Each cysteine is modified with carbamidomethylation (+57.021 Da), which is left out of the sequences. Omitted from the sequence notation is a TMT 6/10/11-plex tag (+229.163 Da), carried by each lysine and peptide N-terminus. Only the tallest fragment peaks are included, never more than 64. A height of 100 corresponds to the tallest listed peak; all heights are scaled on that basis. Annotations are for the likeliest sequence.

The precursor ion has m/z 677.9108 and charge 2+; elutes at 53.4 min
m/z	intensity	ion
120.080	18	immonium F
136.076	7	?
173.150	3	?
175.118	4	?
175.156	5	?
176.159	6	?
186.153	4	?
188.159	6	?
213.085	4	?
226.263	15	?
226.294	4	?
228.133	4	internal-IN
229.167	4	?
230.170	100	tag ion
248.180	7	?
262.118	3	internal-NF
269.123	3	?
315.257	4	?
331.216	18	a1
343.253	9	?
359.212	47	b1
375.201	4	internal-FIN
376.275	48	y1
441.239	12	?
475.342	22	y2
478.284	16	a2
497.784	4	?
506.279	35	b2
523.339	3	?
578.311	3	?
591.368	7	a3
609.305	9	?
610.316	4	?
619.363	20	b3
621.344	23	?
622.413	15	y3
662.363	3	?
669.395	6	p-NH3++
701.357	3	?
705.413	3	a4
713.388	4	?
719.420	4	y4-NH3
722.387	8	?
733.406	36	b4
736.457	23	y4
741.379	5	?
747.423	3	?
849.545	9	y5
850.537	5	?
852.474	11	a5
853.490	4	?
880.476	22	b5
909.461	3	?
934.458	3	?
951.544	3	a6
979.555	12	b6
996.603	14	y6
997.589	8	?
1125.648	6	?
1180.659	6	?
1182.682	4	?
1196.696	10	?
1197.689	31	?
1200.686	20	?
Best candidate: EFINFVK
Chance of being right: 0.99
Elemental formula: C60[13C]8H105N11[15N]2O15
Monoisotopic mass: 1353.8062 Da
Mass error: +0.6 ppm
Intensity explained: 65%
Bonds covered: 6 of 6
Protein match: NPC intracellular cholesterol transporter 1 (NPC1, O15118)
Organism: Homo sapiens
Neutral mass: 1353.807 Da

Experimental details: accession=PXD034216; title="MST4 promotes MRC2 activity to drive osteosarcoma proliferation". Biological source: Homo sapiens. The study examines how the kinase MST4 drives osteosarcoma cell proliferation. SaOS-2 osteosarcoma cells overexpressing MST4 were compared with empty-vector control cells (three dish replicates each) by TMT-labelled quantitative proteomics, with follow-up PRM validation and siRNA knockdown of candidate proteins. Sample conditions: strain: SaOS-2; material: osteosarcoma cells; tmt mix: MST4 overexpression and empty vector control, three replicates each. Proteolysis: trypsin. Peptides were fragmented with HCD and the spectra were recorded on Orbitrap Fusion.